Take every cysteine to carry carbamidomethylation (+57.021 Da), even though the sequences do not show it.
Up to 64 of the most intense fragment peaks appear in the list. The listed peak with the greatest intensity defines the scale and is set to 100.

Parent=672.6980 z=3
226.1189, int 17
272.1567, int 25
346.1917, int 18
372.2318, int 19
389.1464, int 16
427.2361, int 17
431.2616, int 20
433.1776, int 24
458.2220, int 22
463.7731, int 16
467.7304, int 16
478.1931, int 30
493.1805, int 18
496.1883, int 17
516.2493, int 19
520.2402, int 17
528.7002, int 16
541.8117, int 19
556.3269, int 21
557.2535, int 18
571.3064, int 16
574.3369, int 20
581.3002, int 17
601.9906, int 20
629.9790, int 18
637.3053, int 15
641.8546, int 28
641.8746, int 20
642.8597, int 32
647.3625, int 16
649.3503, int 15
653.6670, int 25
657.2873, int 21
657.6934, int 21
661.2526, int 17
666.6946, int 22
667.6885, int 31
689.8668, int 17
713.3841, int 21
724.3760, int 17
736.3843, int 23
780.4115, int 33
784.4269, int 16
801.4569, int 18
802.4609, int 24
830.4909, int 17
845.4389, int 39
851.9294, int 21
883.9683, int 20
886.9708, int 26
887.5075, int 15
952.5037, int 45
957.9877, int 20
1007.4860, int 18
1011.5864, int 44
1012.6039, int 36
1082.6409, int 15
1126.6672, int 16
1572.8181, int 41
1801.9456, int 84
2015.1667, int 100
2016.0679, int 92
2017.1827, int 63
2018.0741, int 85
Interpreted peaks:
541.8117: y10(2+)
556.3269: y5-18
571.3064: b5
574.3369: y5
641.8546: y12(2+)
666.6946: prec-18(3+)
780.4115: y14(2+)
784.4269: y7-17
801.4569: y7
1011.5864: y9
1082.6409: y10
1801.9456: y16
2016.0679: prec
Top candidate: ITLENYAEAPIQVEAAKR
P(correct): 90%
Also possible: -
Mods: none
Elemental formula: C89H146N24O29
Calculated monoisotopic mass: 2015.0688 Da
Cleavages seen: 8 of 17
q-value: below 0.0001
Species: Flavobacterium johnsoniae
Observed mass: 2015.072 Da

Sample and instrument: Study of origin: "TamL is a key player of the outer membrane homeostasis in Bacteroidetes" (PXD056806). The biological material was derived from Flavobacterium johnsoniae. Digest: trypsin. The data come from timsTOF Pro.